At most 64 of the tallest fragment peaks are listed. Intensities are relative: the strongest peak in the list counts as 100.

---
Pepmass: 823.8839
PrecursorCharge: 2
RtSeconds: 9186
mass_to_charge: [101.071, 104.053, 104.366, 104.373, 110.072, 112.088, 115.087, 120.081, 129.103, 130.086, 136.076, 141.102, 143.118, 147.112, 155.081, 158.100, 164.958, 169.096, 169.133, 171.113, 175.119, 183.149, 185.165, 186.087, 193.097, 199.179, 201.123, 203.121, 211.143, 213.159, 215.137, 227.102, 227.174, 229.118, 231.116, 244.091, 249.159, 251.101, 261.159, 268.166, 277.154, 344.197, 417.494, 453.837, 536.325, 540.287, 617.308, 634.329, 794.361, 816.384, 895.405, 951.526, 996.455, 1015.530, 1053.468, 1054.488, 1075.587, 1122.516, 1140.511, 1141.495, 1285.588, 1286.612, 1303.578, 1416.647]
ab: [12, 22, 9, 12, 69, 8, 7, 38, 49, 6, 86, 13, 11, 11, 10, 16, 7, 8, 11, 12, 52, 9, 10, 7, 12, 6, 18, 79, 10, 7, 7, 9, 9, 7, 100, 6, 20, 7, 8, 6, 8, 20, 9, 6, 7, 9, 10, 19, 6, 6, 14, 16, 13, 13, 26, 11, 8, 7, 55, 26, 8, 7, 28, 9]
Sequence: MVLYSGTTC(+57.02)PFSQR (99%)
PTMs: carbamidomethylation on C9
Chemical formula: C71H111N19O22S2
Share of listed intensity explained: 57%
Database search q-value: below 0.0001
From protein: Glutathione S-transferase (L490_4696, A0ABR4RKU8)
Protein positions: 2-15
Taxon: Bordetella bronchiseptica
Order taken from the database: M1-V2, P10-Q13
Fragment ions:
ion	m/z
b2	231.116
immonium Y	136.076
a2	203.121
y10	1140.511
y1	175.119
immonium F	120.081
y11	1303.578
y9	1053.468
immonium M	104.053
b3	344.197
int(LY-CO)	249.159
y5	634.329
y7	895.405
y8	996.455
immonium Q	101.071
y5-NH3	617.308
int(VL-CO)	185.165
y12	1416.647
int(LY)	277.154
immonium R-NH3	112.088
int(VL)	213.159
int(YS)	251.101
y6	794.361

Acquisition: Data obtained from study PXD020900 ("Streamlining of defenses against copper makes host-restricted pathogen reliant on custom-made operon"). The sample was obtained from Bordetella bronchiseptica. Recorded for this sample: material: cells; medium: Stainer-Scholte medium. The proteins were cleaved with trypsin. Instrument | Q Exactive.